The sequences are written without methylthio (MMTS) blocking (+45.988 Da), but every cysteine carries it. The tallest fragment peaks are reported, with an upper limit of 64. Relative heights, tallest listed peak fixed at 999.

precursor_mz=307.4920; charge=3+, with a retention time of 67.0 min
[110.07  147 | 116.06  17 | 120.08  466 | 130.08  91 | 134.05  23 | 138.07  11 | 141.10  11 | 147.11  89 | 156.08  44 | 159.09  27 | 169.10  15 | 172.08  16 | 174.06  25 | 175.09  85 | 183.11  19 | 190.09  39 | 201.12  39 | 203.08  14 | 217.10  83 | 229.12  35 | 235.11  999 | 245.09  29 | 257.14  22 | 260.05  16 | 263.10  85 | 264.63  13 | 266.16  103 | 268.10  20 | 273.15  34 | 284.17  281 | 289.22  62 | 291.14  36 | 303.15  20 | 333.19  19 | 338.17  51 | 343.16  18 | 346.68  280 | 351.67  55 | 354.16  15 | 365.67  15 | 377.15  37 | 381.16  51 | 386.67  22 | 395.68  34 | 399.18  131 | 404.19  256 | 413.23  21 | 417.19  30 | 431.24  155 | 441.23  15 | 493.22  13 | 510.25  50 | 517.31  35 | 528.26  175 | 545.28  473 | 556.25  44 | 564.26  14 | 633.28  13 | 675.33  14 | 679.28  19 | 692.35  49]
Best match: IDFNFHK (confident, 99%)
Precursor mass error: -1.1 ppm
Bond coverage: 6 of 6
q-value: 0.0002
Order not shown by the fragments: none
Marked peaks: H immonium (110.07), F immonium (120.08), y1 (147.11), a2 (201.12), b2 (229.12), int. DF-28 (235.11), int. DF (263.10), y4-17^2+ (264.63), y2-18 (266.16), y4^2+ (273.15), y2 (284.17), y5-17^2+ (338.17), y5^2+ (346.68), int. DFN (377.15), y6-17^2+ (395.68), int. NFH (399.18), y6^2+ (404.19), y3-18 (413.23), y3 (431.24), y4-17 (528.26), y4 (545.28), y5-17 (675.33), y5 (692.35)

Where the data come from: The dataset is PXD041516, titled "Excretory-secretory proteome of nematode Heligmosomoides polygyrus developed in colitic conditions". The biological source of the sample is Heligmosomoides polygyrus bakeri. Sample conditions: material: excretory-secretory products; time: L4 stage (6 days post infection). The sample was digested using trypsin. Mass spectrometer used: LTQ Orbitrap Elite.